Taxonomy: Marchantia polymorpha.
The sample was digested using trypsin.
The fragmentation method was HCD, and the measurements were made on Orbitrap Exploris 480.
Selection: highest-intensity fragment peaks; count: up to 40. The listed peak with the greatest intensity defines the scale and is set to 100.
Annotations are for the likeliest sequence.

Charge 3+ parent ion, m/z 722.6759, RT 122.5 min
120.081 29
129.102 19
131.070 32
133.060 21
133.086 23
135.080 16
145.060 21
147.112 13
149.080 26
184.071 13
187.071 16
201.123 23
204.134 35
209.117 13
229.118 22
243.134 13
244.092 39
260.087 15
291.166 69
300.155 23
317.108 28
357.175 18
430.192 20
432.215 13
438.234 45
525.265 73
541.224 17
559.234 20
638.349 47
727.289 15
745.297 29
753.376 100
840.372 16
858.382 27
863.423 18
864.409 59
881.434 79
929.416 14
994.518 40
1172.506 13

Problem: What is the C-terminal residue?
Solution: Lysine (K).

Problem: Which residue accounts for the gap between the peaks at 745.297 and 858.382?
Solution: Peak-to-peak difference 113.085; matches leucine or isoleucine (L/I), residue mass 113.084.

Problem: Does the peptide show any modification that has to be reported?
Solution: No reportable modification.

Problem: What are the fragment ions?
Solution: y7 (753.376) | y8 (881.434) | y5 (525.265) | y3 (291.166) | y8-NH3 (864.409) | y6 (638.349) | y4 (438.234) | y9 (994.518) | internal DQ (244.092) | y2 (204.134) | b8 (745.297) | imm F (120.081) | b4 (317.108) | b9 (858.382) | internal LS (201.123) | internal ADL (300.155) | internal DL (229.118) | b2 (145.060) | b6 (559.234) | b5 (430.192) | y1-H2O (129.102) | y8-H2O (863.423) | internal DQL (357.175) | b6-H2O (541.224) | internal AD (187.071) | b9-H2O (840.372) | b8-H2O (727.289) | internal SGD (260.087) | b10 (929.416) | y8-H2O^2 (432.215) | internal LE (243.134) | y1 (147.112) | b12 (1172.506) | b3-H2O (184.071)

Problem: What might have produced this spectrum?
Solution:
#1 GSGDLEADLADQLQDLSFSGK	confident, 99%

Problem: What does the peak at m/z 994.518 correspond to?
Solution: m/z 994.518: y9, the last 9 residues (LQDLSFSGK), charge 1+.

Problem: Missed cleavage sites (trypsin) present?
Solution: The peptide contains none.